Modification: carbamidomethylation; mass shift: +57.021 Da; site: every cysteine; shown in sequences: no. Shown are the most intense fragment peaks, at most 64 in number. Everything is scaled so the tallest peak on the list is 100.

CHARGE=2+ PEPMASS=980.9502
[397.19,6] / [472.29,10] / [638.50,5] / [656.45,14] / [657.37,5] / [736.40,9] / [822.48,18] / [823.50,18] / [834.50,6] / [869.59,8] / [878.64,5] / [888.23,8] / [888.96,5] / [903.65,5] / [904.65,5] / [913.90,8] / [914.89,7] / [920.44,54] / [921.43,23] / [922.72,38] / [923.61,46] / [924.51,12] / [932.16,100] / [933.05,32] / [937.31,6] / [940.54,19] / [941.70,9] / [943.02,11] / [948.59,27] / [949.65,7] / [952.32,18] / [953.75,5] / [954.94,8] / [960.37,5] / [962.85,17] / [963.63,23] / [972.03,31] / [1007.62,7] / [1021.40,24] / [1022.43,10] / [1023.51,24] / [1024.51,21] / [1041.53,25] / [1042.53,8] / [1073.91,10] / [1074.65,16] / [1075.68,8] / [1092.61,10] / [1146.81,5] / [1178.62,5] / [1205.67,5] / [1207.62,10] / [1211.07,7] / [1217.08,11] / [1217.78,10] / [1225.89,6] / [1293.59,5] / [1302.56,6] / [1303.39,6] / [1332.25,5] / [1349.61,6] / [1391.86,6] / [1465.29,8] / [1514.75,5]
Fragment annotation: 397.19 is b4+ | 472.29 is y4+ | 638.50 is y6-H3PO4+ | 736.40 is y6+ | 822.48 is y8-H3PO4+ | 869.59 is b9+ | 920.44 is y8+ | 921.43 is y8+ 13C | 923.61 is y9-H3PO4+ or y18-H2O++ | 932.16 is parent-H3PO4++ | 940.54 is b10+ | 941.70 is b10+ 13C | 972.03 is parent-H2O++ | 1021.40 is y9+ | 1022.43 is y9+ 13C | 1023.51 is b11-H2O+ | 1041.53 is b11+ | 1042.53 is b11+ 13C | 1092.61 is y10+ | 1205.67 is y11+ | 1207.62 is b13-H2O+ | 1349.61 is y13+ | 1391.86 is b15-H3PO4+
Ranking:
  PALDTNGSLATPSPS[+79.9663]PEAR | 0.60
  PALDTNGSLATPS[+79.9663]PSPEAR | 0.40
Same sequence; the site is what is uncertain.
Source protein: LIM domain-binding protein 3 (Ldb3, Q9JKS4)
Protein positions: 109-127
Protein's organism: Mus musculus
Measured neutral mass: 1959.886 Da

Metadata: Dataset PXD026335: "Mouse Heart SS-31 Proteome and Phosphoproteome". Source species: Mus musculus. Sample details: material: heart; extract: phosphopeptide enrichment (Fe-IMAC); method: LTQ Orbitrap Velos, CID ion trap MS/MS. Protease used: trypsin. Fragmentation was carried out by CID. MS2 resolution: low (0.5 m/z tolerance).